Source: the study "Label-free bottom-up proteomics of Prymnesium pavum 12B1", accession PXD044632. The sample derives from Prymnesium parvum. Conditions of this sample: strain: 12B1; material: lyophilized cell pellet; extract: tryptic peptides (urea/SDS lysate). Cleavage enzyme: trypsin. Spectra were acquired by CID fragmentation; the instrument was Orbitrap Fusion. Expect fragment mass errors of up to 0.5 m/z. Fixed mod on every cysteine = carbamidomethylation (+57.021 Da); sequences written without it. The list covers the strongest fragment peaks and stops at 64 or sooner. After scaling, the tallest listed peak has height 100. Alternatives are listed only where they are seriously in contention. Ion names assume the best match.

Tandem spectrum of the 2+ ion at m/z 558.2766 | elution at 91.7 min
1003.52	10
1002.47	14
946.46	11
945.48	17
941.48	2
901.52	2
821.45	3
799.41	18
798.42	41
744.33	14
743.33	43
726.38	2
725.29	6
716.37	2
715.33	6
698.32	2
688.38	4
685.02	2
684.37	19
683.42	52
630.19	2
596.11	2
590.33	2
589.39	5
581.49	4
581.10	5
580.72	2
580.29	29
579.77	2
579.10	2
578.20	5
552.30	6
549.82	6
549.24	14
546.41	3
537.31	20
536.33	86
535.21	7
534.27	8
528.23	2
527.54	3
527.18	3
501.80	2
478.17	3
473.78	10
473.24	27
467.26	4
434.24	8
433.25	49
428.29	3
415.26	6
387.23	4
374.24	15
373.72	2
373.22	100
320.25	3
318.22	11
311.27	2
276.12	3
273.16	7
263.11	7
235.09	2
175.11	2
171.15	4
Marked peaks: 175.11 -> y1 +R, 276.12 -> y2 +T, 373.22 -> y3 +P, 536.33 -> y4 +Y, 683.42 -> y5 +F, 798.42 -> y6 +D, 945.48 -> y7 +F, 473.24 -> y7^2, 1002.47 -> y8 +G, 501.80 -> y8^2, 171.15 -> b2 +LG, 318.22 -> b3 +F, 433.25 -> b4 +D, 580.29 -> b5 +F, 743.33 -> b6 +Y, 941.48 -> b8 +PT, 415.26 -> b4-18, 725.29 -> b6-18, 552.30 -> a5, 715.33 -> a6, 549.24 -> precursor-18^2, 434.24 -> b4 M+1, 537.31 -> y4 M+1, 684.37 -> y5 M+1, 744.33 -> b6 M+1, 799.41 -> y6 M+1, 946.46 -> y7 M+1, 1003.52 -> y8 M+1
Candidates, best first:
* LGFDFYPTR	0.99
Chemical formula: C54H74N12O14; Theoretical neutral mass: 1114.5447 Da; Mass error: -5.5 ppm; Explained intensity: 82%; From protein: Branched-chain-amino-acid transaminase (AB1Y20_015676, A0AB34K0Y0); Protein positions: 26-34; Protein's organism: Prymnesium parvum; Stretches of unproven order: none